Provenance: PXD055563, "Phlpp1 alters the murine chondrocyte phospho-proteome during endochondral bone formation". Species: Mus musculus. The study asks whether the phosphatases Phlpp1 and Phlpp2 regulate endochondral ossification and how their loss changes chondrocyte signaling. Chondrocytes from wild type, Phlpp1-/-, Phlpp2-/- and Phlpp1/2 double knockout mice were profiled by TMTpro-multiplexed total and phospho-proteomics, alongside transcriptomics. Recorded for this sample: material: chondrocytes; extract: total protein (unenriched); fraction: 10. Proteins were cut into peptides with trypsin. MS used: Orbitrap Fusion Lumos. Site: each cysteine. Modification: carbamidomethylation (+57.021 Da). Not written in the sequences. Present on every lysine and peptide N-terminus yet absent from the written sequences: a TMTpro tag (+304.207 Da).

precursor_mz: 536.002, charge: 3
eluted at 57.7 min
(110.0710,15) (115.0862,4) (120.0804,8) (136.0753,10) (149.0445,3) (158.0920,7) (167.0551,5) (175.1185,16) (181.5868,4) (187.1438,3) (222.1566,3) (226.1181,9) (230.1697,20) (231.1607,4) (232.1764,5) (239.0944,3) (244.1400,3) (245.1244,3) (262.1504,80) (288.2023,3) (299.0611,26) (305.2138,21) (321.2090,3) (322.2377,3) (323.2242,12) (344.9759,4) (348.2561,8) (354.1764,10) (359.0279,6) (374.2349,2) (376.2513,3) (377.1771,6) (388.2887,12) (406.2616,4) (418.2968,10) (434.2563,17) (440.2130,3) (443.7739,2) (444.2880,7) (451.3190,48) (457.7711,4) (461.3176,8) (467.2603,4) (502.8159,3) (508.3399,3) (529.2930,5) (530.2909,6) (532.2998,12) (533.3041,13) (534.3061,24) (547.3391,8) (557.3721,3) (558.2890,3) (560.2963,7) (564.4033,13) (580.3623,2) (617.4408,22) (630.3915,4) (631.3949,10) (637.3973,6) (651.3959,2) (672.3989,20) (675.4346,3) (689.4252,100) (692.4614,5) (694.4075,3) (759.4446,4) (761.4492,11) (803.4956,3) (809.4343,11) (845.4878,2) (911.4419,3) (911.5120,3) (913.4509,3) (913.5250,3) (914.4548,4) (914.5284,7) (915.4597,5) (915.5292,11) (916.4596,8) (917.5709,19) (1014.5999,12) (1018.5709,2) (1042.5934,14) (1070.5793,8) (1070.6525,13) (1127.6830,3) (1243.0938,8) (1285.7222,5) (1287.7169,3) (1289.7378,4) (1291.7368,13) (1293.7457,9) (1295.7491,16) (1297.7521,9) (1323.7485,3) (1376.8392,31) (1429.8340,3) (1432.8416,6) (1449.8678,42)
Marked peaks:
  451.32 y1 +K
  564.40 y2 +I
  692.46 y3 +Q
  917.57 y5 +PQ
  461.32 b1 +R
  231.16 b1^2
  689.43 b3 +LD
  914.53 b5 +PQ
  457.77 b5^2
  1042.59 b6 +Q
  675.43 y3-NH3
  803.50 y4-NH3
  557.37 b2-NH3
  672.40 b3-NH3
  1014.60 a6
  354.18 internal PQQ
  467.26 internal PQQI
  305.21 intact tag
Sequences that fit:
* RLDPQQIK (confidence 99%)
Modifications: only the fixed ones; Elemental formula: C59[13C]14H126N16[15N]4O19; Monoisotopic mass: 1604.9859 Da; Bonds covered: 5 of 7; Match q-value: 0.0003; Species: Mus musculus